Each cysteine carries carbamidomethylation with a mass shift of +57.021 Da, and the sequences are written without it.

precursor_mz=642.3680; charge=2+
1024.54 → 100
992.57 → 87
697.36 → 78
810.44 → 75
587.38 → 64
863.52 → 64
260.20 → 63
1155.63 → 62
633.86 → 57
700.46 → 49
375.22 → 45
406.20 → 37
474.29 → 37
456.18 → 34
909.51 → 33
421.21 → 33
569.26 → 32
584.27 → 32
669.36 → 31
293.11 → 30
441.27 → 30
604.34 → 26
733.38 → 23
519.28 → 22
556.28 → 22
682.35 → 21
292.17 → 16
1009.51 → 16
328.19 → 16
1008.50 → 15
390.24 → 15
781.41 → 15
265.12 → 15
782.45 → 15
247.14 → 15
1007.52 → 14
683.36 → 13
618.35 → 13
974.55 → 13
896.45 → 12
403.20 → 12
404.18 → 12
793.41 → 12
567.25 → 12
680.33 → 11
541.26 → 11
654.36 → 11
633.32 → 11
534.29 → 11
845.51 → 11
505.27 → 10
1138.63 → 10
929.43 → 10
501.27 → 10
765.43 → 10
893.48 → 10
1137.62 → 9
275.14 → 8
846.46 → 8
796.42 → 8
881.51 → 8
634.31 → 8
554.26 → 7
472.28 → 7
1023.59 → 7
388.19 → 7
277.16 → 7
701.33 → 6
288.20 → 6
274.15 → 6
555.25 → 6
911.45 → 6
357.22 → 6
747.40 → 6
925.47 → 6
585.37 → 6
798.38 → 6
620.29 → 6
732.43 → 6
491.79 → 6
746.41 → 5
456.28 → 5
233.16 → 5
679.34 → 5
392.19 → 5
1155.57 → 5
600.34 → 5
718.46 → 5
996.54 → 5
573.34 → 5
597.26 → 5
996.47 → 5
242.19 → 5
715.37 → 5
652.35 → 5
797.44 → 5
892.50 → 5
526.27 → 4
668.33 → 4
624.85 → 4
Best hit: KYEYLLVDIK (prob. 0.99)
Modified residues: none
Chemical formula: C62H98N12O17
Theoretical neutral mass: 1282.7173 Da
Error: +3.2 ppm
Cleavages seen: 9 of 9
Fragment ions: y2-18 242.19, y2 260.20, int YE-28 265.12, b2-18 274.15, b2-17 275.14, int YL 277.16, b2 292.17, int YE 293.11, int LVD 328.19, y3-18 357.22, y3 375.22, int YLL 390.24, b3-18 403.20, b3-17 404.18, int EYL 406.20, b3 421.21, int LLVD 441.27, int YEY 456.18, y4-18 456.28, y4 474.29, int EYLL 519.28, a4 556.28, b4-17 567.25, int YEYL 569.26, b4 584.27, y5 587.38, p-17(2+) 633.86, a5 669.36, b5-18 679.34, b5-17 680.33, b5 697.36, y6 700.46, a6 782.45, b6-17 793.41, b6 810.44, y7-18 845.51, y7 863.52, b7 909.51, y8-18 974.55, y8 992.57, a8 996.54, b8-17 1007.52, b8 1024.54, b9 1137.62, b9 13C 1138.63, y9 1155.63

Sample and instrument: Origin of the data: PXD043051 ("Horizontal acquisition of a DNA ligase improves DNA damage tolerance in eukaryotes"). In terms of species, the sample is from Adineta vaga. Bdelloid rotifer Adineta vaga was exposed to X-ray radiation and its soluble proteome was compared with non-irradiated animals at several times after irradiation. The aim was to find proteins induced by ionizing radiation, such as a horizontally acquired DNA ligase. The sample: material: whole animal soluble protein extract. The enzyme used for digestion was trypsin. MS/MS acquired on timsTOF Pro.